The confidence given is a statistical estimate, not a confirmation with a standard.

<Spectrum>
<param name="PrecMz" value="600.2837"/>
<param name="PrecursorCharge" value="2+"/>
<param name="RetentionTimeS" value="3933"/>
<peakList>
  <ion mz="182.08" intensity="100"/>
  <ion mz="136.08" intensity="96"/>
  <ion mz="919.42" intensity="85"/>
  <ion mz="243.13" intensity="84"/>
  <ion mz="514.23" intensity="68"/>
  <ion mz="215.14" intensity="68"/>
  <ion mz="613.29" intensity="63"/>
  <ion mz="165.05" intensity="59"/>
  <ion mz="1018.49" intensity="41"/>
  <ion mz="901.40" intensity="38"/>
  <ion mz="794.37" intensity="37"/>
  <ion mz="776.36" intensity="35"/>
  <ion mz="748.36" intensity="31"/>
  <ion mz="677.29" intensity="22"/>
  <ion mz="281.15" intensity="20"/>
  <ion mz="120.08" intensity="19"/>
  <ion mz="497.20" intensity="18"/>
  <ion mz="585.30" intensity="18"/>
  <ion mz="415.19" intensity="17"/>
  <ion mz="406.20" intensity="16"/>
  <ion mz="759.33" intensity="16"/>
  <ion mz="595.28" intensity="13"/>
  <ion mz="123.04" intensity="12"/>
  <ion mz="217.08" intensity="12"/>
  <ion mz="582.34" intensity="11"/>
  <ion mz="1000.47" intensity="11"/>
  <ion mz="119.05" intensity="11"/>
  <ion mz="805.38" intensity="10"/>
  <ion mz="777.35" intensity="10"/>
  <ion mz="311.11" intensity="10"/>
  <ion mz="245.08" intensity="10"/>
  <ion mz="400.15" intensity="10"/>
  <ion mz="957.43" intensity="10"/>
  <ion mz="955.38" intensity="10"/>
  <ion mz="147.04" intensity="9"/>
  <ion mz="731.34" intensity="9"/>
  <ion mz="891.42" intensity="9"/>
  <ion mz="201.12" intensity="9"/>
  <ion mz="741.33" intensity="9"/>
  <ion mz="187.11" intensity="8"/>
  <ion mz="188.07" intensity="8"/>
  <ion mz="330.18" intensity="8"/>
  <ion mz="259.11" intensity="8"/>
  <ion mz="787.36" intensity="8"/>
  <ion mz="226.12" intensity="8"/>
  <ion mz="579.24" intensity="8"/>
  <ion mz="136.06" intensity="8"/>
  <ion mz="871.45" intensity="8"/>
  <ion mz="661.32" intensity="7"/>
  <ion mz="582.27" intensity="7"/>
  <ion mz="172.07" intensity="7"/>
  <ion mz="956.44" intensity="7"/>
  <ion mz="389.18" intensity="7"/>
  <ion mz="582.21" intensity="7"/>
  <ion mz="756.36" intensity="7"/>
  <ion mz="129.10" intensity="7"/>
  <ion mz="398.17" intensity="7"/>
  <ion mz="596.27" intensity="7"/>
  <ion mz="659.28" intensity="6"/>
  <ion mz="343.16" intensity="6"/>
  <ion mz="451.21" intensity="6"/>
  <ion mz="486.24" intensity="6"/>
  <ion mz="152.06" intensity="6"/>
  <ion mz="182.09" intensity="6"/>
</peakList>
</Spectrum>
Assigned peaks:
- immonium Y, 136.08
- internal GN, 172.07
- y1+, 182.08
- a2+, 215.14
- b2+, 243.13
- internal SGN, 259.11
- y2+, 281.15
- internal PTGS, 343.16
- b3+, 406.20
- internal PTGSGN, 514.23
- y6-NH3+, 579.24
- y6+, 596.27
- b6+, 661.32
- b7+, 748.36
- y8-H2O+, 776.36
- y8-NH3+, 777.35
- b8-H2O+, 787.36
- y8+, 794.37
- b8+, 805.38
- a9+, 891.42
- b9-H2O+, 901.40
- b9+, 919.42
- y9+, 957.43
- b10-H2O+, 1000.47
- b10+, 1018.49
ID: IEYPTGSGNVY
Match probability: 99%
Modifications: none | Mass error: +1.9 ppm | Bonds covered: 8 of 10 | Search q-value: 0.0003 | Precursor neutral mass: 1198.553 Da | Order taken from the database: I1-E2, P4-T5

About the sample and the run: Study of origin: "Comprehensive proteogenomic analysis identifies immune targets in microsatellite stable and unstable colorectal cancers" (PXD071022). The sample comes from Homo sapiens. The sample: material: primary tumor tissue (large intestine); clinical group: colorectal adenocarcinoma; extract: HLA class I peptides (W6/32 immunoprecipitation). Peptides analyzed as is, no protease digest. Instrument of acquisition: Orbitrap Ascend.